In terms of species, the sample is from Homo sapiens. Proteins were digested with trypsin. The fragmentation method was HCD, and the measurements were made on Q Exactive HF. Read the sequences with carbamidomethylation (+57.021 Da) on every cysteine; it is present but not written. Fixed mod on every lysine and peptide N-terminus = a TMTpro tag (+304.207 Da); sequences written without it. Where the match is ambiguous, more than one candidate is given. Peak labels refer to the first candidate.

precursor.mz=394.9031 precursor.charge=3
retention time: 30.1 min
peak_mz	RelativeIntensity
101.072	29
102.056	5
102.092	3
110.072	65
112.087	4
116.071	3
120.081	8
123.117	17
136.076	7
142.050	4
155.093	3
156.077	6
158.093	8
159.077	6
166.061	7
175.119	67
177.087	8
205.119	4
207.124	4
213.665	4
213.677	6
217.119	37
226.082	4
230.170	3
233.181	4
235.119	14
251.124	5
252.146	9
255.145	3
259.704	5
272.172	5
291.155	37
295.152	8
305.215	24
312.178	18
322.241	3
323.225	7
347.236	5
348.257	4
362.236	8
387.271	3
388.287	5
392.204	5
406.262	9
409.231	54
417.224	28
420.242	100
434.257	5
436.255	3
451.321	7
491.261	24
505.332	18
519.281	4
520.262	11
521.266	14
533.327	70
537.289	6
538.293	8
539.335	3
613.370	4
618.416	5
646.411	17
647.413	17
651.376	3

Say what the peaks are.
- immonium Q, 101.072
- immonium H, 110.072
- immonium R-NH3, 112.087
- y1-NH3, 158.093
- y1, 175.119
- y3++, 205.119
- int PH-CO, 207.124
- int PH, 235.119
- y2-NH3, 295.152
- whole tag, 305.215
- y2, 312.178
- y3-NH3, 392.204
- y3, 409.231
- b1, 420.242
- a2, 505.332
- y4-H2O, 519.281
- y4-NH3, 520.262
- b2, 533.327
- y4, 537.289
- a3, 618.416
- b3, 646.411

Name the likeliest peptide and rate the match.
DLLQPHR (confidence 98%)

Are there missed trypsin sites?
Zero.

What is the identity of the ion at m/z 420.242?
m/z 420.242: b1, the first residue (D), charge 1+.

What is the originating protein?
Protein O-glucosyltransferase 3 (POGLUT3, Q7Z4H8), residues 450 to 456.